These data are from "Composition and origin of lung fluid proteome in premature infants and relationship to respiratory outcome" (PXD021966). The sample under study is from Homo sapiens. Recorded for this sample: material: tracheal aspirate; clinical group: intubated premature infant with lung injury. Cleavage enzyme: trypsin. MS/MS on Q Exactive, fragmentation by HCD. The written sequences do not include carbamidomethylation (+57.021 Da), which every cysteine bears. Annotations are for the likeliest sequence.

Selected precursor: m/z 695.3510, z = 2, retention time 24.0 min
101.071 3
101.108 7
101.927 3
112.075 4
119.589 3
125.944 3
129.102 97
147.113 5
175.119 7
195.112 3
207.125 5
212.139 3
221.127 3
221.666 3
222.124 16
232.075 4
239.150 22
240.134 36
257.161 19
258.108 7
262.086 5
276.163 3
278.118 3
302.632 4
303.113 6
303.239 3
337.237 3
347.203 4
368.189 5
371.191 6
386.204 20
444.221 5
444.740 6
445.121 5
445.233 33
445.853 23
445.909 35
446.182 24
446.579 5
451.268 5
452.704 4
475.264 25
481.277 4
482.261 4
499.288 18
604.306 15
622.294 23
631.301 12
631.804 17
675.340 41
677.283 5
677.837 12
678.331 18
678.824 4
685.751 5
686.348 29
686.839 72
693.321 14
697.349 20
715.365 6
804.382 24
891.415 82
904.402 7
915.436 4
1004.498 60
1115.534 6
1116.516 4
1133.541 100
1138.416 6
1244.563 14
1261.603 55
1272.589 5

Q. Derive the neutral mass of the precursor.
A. 1388.687 Da, calculated as (m/z − 1.00728) × 2.

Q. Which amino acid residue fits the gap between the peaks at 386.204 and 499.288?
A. The residue matching the gap of 113.084 is leucine or isoleucine (L/I), residue mass 113.084.

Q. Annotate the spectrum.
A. 175.119: y1 +R, 276.163: y2 +T, 347.203: y3 +A, 475.264: y4 +Q, 604.306: y5 +E, 675.340: y6 +A, 804.382: y7 +E, 891.415: y8 +S, 1004.498: y9 +L, 1133.541: y10 +E, 1261.603: y11 +Q, 631.301: y11^2, 257.161: b2 +KQ, 386.204: b3 +E, 499.288: b4 +L, 715.365: b6 +SE, 915.436: b8 +AE, 1115.534: y10-H2O, 1116.516: y10-NH3, 1244.563: y11-NH3, 622.294: y11-H2O^2, 239.150: b2-H2O, 240.134: b2-NH3, 368.189: b3-H2O, 481.277: b4-H2O, 482.261: b4-NH3, 697.349: b6-H2O, 101.108: a1, 686.348: p-H2O^2, 686.839: p-NH3^2, 258.108: QE internal, 371.191: QEL internal, 101.071: immonium Q, 631.804: y11^2 13C

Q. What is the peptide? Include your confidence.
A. KQELSEAEQATR (very high)

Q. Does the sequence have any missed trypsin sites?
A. Yes, 1: after K1.

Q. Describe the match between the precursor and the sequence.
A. By calculation the m/z is 695.3521, which means an error of -1.5 ppm.

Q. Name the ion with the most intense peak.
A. Identity of m/z 1133.541: y10 - the last 10 residues (ELSEAEQATR), charge 1+.

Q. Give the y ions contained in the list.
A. y1, y2, y3, y4, y5, y6, y7, y8, y9, y10 and y11.